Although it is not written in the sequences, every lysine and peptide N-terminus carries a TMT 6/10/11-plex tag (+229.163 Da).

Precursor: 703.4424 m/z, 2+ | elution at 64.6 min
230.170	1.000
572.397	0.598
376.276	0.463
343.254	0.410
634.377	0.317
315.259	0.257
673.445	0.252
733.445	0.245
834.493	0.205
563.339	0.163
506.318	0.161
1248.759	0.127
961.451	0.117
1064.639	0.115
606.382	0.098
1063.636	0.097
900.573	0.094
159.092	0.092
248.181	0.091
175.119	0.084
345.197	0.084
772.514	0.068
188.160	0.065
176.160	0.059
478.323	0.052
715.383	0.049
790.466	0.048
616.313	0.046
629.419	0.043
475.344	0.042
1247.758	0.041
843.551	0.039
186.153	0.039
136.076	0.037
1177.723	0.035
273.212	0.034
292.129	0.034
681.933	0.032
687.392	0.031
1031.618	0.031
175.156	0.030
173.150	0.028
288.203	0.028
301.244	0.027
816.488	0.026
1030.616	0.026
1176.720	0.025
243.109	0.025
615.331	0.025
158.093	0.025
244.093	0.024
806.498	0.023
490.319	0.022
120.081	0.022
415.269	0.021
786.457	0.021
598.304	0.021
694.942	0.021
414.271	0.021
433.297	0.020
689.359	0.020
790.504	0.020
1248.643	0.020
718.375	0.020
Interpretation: LYGAVTPVK (near certain)
Chemical formula: C61[13C]8H114N12[15N]2O16
Calculated monoisotopic mass: 1404.8746 Da
Precursor error: -3.1 ppm
Identified fragments:
230.170	1.000 intact tag
572.397	0.598 y3+
376.276	0.463 y1+
343.254	0.410 b1+
634.377	0.317 b4+
315.259	0.257 a1+
673.445	0.252 y4+
733.445	0.245 b5+
834.493	0.205 b6+
563.339	0.163 b3+
506.318	0.161 b2+
1248.759	0.127 ?
961.451	0.117 ?
1064.639	0.115 y8+ 13C
606.382	0.098 a4+
1063.636	0.097 y8+
900.573	0.094 y7+
159.092	0.092 ?
248.181	0.091 ?
175.119	0.084 ?
345.197	0.084 ?
772.514	0.068 y5+
188.160	0.065 ?
176.160	0.059 ?
478.323	0.052 a2+
715.383	0.049 ?
790.466	0.048 ?
616.313	0.046 ?
629.419	0.043 ?
475.344	0.042 y2+
1247.758	0.041 ?
843.551	0.039 y6+
186.153	0.039 ?
136.076	0.037 imm Y
1177.723	0.035 ?
273.212	0.034 ?
292.129	0.034 int YGA
681.933	0.032 ?
687.392	0.031 ?
1031.618	0.031 b8+ 13C
175.156	0.030 ?
173.150	0.028 ?
288.203	0.028 ?
301.244	0.027 ?
816.488	0.026 b6-H2O+
1030.616	0.026 b8+
1176.720	0.025 ?
243.109	0.025 ?
615.331	0.025 ?
158.093	0.025 ?
244.093	0.024 ?
806.498	0.023 a6+
490.319	0.022 ?
120.081	0.022 ?
415.269	0.021 ?
786.457	0.021 ?
598.304	0.021 ?
694.942	0.021 ?
414.271	0.021 ?
433.297	0.020 ?
689.359	0.020 ?
790.504	0.020 ?
1248.643	0.020 ?
718.375	0.020 ?

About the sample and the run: In terms of species, the sample is from Drosophila melanogaster. Sample details: run type: fraction series; strain: w1118; material: thorax (skeletal muscle), male; mixed conditions: age 1 week and 8 weeks; fraction: 11. The protease here was trypsin. The peptide ions were fragmented by HCD; the mass spectrometer was Orbitrap Fusion.